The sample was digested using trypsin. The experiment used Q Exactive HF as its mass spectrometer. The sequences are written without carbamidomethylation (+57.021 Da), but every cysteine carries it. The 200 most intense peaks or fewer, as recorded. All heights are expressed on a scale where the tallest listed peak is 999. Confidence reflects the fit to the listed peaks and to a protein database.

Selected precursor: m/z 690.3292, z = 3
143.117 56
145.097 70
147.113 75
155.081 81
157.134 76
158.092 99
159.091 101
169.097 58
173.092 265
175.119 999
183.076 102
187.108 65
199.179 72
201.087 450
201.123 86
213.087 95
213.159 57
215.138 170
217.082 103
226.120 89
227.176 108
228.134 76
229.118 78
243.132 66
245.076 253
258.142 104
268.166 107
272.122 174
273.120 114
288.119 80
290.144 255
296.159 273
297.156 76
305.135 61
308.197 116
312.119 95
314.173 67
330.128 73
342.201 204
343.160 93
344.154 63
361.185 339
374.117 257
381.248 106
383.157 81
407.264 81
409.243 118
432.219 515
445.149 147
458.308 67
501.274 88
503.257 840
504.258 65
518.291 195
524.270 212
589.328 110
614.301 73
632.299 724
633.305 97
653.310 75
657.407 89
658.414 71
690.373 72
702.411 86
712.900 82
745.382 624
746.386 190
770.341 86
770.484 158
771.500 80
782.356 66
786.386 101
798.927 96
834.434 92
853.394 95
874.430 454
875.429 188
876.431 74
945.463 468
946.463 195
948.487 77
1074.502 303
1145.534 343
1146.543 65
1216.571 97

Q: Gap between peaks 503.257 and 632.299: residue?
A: The gap amounts to 129.042; the matching residue is glutamate (E) at residue mass 129.043.

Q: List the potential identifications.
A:
- [Gln->pyro-Glu]-QALLDEEAAAEAELEAAADR, probability 99%

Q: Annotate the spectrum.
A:
m/z 175.12: y1
m/z 503.26: y5
m/z 632.30: y6
m/z 745.38: y7
m/z 432.22: y4
m/z 945.46: y9
m/z 874.43: y8
m/z 201.09: int. EA
m/z 1145.53: y11
m/z 361.19: y3
m/z 1074.50: y10
m/z 296.16: b3
m/z 173.09: int. EA-CO
m/z 374.12: int. DEE
m/z 290.14: y2
m/z 245.08: int. DE
m/z 524.27: b5
m/z 342.20: int. LLD
m/z 946.46: y9 isotope
m/z 746.39: y7 isotope
m/z 875.43: y8 isotope
m/z 272.12: int. EAA
m/z 215.14: int. EL-CO
m/z 409.24: b4
m/z 273.12: y2-NH3
m/z 227.18: int. LL
m/z 268.17: a3
m/z 381.25: a4
m/z 217.08: int. DE-CO
m/z 183.08: b2
m/z 158.09: y1-NH3
m/z 633.31: y6 isotope
m/z 1216.57: y12
m/z 312.12: int. EEA-H2O
m/z 853.39: b8
m/z 343.16: int. EAAA
m/z 201.12: int. LD-CO
m/z 155.08: a2
m/z 229.12: int. LD
m/z 653.31: b6
m/z 876.43: y8 2nd isotope
m/z 330.13: int. EEA
m/z 199.18: int. LL-CO
m/z 314.17: int. AEL
m/z 782.36: b7
m/z 243.13: int. EL
m/z 504.26: y5 isotope
m/z 1146.54: y11 isotope
m/z 344.15: y3-NH3

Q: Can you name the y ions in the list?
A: y1, y2, y3, y4, y5, y6, y7, y8, y9, y10, y11 and y12.

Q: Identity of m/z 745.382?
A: Identity of m/z 745.382: y7 - the last 7 residues (LEAAADR), charge 1+.

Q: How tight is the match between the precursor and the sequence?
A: The calculated value is m/z 690.3272, and the resulting error is +3.0 ppm.

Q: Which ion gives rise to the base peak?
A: m/z 175.119 is due to y1, that is, the last residue (R), charge 1+.